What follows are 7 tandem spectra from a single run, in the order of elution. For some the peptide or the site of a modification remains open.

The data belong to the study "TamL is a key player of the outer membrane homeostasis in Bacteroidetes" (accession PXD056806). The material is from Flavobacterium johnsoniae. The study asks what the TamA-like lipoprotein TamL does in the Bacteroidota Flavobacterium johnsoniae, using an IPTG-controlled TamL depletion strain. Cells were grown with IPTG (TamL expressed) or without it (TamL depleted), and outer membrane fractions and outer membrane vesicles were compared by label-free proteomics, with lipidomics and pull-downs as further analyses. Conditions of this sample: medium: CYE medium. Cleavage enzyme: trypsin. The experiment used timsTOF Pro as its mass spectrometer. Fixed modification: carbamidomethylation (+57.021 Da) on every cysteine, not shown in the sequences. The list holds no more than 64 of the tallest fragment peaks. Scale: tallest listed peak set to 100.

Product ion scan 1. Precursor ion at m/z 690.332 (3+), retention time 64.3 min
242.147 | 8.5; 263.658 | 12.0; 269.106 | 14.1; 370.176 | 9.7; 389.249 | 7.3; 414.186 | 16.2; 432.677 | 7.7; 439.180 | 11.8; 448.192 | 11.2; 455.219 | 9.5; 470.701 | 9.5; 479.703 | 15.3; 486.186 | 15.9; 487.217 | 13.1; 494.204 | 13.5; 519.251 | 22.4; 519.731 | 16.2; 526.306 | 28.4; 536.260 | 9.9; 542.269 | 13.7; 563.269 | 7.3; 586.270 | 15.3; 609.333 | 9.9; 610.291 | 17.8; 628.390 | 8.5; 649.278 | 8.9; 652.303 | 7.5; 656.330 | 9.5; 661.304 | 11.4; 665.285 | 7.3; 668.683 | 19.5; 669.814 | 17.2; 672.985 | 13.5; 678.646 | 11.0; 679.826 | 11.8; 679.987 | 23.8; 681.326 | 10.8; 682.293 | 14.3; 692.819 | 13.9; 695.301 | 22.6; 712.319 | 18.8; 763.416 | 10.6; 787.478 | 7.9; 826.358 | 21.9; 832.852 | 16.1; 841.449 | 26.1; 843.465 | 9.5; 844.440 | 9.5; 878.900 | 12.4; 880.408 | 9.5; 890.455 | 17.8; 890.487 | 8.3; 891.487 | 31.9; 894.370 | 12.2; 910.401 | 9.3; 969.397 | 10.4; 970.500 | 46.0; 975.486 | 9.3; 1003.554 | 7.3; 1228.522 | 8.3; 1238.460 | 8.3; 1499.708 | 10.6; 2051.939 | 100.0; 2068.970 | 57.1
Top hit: QLAHMMNCLESEVHTLR
ID confidence: 99%
Theoretical neutral mass: 2067.9652 Da
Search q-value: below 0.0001
Marked peaks: b2+ at 242.147, y4++ at 263.658, y3+ at 389.249, y4+ at 526.306, b5-H2O+ at 563.269, y14+++ at 586.270, b11-H2O++ at 649.278, b6-NH3+ at 695.301, b6+ at 712.319, b7+ at 826.358, y7+ at 841.449, y14++ at 878.900, y8+ at 970.500, b10+ at 1228.522, precursor+ at 2068.970

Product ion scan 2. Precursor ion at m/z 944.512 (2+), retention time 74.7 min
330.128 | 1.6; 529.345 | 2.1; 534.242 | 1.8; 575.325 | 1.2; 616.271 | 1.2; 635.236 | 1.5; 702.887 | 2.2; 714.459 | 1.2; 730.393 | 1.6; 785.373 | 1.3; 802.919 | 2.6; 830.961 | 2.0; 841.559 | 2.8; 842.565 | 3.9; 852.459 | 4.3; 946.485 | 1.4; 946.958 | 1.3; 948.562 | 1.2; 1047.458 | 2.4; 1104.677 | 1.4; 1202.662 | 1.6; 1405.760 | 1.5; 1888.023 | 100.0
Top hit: ALVEAEGDFDKAIQILR
ID confidence: 90%
Theoretical neutral mass: 1887.0102 Da
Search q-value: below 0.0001
Marked peaks: y4+ at 529.345, y12++ at 702.887, b8+ at 785.373, y14++ at 802.919, y7+ at 841.559, y15++ at 852.459, b10+ at 1047.458, precursor+ at 1888.023

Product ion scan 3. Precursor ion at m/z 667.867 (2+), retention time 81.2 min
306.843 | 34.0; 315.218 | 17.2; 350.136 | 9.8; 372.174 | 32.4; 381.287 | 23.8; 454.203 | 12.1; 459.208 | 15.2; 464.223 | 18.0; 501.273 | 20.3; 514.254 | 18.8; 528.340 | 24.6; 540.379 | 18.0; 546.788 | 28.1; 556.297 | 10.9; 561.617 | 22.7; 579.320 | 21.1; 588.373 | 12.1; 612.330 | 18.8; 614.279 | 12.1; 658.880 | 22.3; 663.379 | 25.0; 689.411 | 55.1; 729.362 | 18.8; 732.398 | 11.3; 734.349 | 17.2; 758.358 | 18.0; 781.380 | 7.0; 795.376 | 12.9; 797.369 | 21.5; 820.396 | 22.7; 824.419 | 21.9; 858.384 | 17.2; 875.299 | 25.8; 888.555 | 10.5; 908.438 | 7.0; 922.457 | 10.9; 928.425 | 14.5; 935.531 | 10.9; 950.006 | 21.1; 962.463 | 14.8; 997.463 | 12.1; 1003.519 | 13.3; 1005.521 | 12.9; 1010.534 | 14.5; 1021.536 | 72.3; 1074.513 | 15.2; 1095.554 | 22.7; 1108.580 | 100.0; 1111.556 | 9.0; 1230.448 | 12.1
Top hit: LISLLEEWGFK
ID confidence: 90%
Theoretical neutral mass: 1333.7282 Da
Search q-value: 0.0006
Marked peaks: b5+ at 540.379, precursor-H2O++ at 658.880, y6+ at 795.376, y7+ at 908.438, y8-H2O+ at 1003.519, y8+ at 1021.536, y9+ at 1108.580

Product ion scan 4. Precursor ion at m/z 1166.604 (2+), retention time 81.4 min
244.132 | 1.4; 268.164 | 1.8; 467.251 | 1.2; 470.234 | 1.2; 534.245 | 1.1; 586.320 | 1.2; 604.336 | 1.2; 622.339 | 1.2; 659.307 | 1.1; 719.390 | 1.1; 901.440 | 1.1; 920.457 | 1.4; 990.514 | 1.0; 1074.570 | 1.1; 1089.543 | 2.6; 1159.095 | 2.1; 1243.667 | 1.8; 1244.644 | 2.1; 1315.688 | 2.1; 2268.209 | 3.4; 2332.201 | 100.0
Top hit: SVGQITAFDVAPAVVM(ox)FLGEHK
ID confidence: 60%
Marked peaks: b3+ at 244.132, y4+ at 470.234, b6+ at 586.320, y11++ at 622.339, b9-H2O+ at 901.440, b11+ at 1089.543, y11+ at 1243.667, precursor+ at 2332.201

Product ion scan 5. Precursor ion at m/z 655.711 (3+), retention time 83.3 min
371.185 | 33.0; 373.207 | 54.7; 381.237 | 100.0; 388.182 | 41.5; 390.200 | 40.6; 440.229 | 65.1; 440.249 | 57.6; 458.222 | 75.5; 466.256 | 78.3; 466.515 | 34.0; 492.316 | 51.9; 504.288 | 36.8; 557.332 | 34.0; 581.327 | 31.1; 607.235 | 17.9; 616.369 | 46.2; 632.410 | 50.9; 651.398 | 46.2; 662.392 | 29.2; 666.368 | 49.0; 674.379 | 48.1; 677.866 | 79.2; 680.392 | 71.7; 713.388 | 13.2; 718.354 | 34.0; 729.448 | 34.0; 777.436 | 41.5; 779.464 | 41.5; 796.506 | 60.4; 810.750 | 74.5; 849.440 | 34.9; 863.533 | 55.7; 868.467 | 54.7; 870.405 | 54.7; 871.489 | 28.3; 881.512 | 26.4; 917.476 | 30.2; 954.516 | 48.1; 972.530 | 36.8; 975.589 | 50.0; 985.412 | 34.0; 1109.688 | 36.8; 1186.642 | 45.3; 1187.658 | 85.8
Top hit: QLEIPVVTLNELLLENK
ID confidence: 90%
Theoretical neutral mass: 1964.1194 Da
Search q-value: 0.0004
Marked peaks: y3+ at 390.200, int(TLNE) at 458.222, b5+ at 581.327, y5+ at 616.369, b6-H2O+ at 662.392, b6+ at 680.392, y6+ at 729.448, b7+ at 779.464, y8-H2O+ at 954.516, y8+ at 972.530, b9-H2O+ at 975.589

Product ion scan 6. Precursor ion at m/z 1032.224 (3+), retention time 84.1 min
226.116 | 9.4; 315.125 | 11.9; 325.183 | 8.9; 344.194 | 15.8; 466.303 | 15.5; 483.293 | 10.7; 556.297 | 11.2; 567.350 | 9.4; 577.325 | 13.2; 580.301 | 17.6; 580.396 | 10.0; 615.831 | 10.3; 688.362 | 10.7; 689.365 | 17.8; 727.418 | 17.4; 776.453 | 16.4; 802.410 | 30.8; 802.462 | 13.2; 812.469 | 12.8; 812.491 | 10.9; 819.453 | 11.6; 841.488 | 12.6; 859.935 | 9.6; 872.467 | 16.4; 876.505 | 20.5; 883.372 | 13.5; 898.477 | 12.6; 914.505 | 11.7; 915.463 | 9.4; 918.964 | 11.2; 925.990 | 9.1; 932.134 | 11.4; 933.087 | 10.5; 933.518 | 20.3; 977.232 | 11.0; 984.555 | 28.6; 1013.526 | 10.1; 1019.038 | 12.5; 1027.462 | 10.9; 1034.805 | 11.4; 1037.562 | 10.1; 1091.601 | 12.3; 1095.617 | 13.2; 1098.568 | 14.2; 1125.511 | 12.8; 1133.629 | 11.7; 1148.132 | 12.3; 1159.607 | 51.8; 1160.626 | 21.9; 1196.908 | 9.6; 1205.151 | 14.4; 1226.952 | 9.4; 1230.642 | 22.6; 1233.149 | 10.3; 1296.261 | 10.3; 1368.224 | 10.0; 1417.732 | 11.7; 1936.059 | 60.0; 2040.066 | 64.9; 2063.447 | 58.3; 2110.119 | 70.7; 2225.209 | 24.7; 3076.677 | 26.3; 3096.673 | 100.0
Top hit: TNKDWLILAPILATAGADAPFINGGDVVNK
ID confidence: 90%
Theoretical neutral mass: 3093.6499 Da
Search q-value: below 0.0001
Marked peaks: b3+ at 344.194, int(PILATA) at 567.350, y11++ at 580.301, y12++ at 615.831, y7+ at 688.362, y8+ at 802.410, b15-H2O++ at 802.462, y9-NH3+ at 898.477, y19++ at 915.463, b8+ at 984.555, b9-H2O+ at 1037.562, y11+ at 1159.607, y24-NH3++ at 1160.626, y12+ at 1230.642, b27++ at 1368.224, b28++ at 1417.732, b19+ at 1936.059, y21+ at 2040.066

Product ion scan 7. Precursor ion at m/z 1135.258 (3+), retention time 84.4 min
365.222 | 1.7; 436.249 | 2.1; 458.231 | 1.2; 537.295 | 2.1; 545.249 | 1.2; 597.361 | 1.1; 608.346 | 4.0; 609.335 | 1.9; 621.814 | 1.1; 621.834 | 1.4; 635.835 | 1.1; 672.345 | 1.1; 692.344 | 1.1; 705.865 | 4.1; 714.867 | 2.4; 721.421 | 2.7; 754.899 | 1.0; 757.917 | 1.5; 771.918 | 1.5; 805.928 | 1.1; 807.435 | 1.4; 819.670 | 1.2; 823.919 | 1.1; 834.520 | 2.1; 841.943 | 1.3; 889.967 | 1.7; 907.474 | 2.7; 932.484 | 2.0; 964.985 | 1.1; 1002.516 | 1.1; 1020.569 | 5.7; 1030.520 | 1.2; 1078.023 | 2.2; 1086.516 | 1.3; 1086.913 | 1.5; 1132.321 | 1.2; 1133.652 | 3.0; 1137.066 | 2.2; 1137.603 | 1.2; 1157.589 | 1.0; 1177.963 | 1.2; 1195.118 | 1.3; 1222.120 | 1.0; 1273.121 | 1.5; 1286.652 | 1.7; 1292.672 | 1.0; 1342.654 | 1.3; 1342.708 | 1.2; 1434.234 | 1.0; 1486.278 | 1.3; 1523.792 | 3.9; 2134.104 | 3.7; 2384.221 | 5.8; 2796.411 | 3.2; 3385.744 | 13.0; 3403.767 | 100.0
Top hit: VVGSDSDKIQQIASISANNDEVIGELIATAFAK
ID confidence: 90%
Theoretical neutral mass: 3402.7518 Da
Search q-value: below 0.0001
Marked peaks: y3+ at 365.222, y4+ at 436.249, b5+ at 458.231, y5+ at 537.295, b6+ at 545.249, y6+ at 608.346, b12++ at 635.835, b14-H2O++ at 705.865, b14++ at 714.867, y7+ at 721.421, b16-H2O++ at 805.928, y8+ at 834.520, b17-NH3++ at 841.943, b18++ at 907.474, y10+ at 1020.569, b21-NH3++ at 1078.023, b21++ at 1086.516, y11+ at 1133.652, b11+ at 1157.589, b28++ at 1434.234, b15-H2O+ at 1523.792, y21+ at 2134.104, b23+ at 2384.221, b27+ at 2796.411, precursor+ at 3403.767